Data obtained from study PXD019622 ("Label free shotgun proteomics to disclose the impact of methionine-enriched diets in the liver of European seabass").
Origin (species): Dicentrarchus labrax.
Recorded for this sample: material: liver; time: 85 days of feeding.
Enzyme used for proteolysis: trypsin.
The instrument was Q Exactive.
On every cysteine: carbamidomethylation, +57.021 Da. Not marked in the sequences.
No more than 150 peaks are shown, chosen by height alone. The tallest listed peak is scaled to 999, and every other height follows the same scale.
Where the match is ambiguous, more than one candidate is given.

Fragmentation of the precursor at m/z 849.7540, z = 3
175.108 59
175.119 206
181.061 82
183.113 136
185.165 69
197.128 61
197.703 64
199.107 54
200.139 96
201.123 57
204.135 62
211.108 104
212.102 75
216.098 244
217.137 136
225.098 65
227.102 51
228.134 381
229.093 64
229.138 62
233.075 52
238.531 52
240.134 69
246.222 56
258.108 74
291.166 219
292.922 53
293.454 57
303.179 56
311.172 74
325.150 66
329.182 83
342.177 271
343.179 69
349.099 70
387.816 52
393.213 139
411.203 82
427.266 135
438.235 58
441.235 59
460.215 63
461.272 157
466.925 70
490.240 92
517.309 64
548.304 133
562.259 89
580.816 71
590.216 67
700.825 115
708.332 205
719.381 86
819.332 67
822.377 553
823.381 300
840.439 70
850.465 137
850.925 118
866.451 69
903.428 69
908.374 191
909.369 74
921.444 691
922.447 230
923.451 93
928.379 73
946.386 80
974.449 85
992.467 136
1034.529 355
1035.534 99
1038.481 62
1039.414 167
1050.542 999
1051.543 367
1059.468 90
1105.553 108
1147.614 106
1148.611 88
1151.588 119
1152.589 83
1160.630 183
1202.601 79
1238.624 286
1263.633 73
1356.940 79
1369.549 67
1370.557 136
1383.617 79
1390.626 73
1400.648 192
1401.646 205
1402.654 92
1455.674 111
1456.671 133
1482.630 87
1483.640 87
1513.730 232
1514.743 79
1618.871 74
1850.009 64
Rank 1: INNLQEVSHSYDIIVNCSGLGSK, probability 0.90
Chemical formula: C108H175N31O38S
Calculated mass: 2546.2435 Da
Error: -1.3 ppm
Intensity explained: 41%
Bonds covered: 10 of 22
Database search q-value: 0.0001
Protein's organism: Dicentrarchus labrax
Order not shown by the fragments: I1-N2, L4-D12, G19-L20, G21-K23
Peak assignments:
mz,ion
291.166,y3
461.272,y5
548.304,y6
708.332,y7
822.377,y8
921.444,y9
1034.529,y10
1147.614,y11
228.134,b2
342.177,b3
1400.648,b12
700.825,b12(2+)
1513.730,b13
903.428,y9-H2O
1038.481,y19-NH3(2+)
211.108,b2-NH3
325.150,b3-NH3
438.235,b4-NH3
1383.617,b12-NH3
200.139,a2
229.138,b2+i
343.179,b3+i
823.381,y8+i
922.447,y9+i
923.451,y9+2i
1035.534,y10+i
1148.611,y11+i
1401.646,b12+i
1402.654,b12+2i
1514.743,b13+i